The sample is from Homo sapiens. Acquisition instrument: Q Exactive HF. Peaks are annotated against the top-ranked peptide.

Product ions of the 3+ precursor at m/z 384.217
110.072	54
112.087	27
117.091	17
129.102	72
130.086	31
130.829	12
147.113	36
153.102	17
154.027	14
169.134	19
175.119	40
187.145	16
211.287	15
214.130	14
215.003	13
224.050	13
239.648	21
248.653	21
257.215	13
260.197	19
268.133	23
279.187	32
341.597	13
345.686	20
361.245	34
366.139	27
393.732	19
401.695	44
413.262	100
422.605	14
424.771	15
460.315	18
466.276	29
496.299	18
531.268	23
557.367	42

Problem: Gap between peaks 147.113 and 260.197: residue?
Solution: Observed 113.084, residue mass 113.084, matched to leucine or isoleucine (L/I).

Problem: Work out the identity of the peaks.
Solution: 413.262: b4 | 129.102: y1-H2O | 557.367: y5 | 147.113: y1 | 361.245: y3 | 279.187: y5++ | 130.086: y1-NH3 | 112.087: imm. R-NH3 | 248.653: b5-H3PO4++ | 260.197: y2 | 460.315: y4 | 496.299: b5-H3PO4 | 214.130: b2

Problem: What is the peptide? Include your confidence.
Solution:
#1 GRAKT(+79.97)PVTLK, very strong, 99%

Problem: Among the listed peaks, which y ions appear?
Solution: y1, y2, y3, y4 and y5.

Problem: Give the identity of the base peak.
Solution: m/z 413.262 = b4; the first 4 residues (GRAK), charge 1+.